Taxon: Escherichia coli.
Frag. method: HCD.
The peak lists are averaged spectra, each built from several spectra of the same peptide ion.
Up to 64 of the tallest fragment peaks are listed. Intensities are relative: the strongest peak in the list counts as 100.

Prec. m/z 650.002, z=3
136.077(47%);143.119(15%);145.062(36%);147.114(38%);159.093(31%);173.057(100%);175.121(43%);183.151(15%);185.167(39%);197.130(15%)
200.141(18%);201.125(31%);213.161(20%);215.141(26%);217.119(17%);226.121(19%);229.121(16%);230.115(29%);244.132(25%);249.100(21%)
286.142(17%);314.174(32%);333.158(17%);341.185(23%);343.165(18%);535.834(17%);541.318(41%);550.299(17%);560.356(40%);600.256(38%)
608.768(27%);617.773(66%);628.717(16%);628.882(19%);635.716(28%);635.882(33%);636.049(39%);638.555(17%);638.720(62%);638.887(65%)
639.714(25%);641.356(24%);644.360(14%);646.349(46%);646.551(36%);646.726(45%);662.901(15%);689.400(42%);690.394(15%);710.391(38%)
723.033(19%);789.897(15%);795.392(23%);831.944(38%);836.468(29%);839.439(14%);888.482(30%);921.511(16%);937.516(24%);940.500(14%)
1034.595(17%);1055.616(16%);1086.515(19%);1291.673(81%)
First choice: (+43.01)-ELGWKPQETFESGIRK
Reliability: near certain, 99%
Formula: C87H134N24O27 | Bonds covered: 10 of 15 | Stretches of unproven order: P6-E8, S12-R15
Assigned peaks: 173.057 b1, 1291.673 y11, 689.400 y6, 560.356 y5, 710.391 y12(2+), 831.944 y14(2+), 147.114 y1, 145.062 a1, 159.093 imm(W), 888.482 y15(2+), 836.468 y7, 937.516 y8, 200.141 y3-17(2+), 343.165 b3, 286.142 b2, 690.394 y6 M+1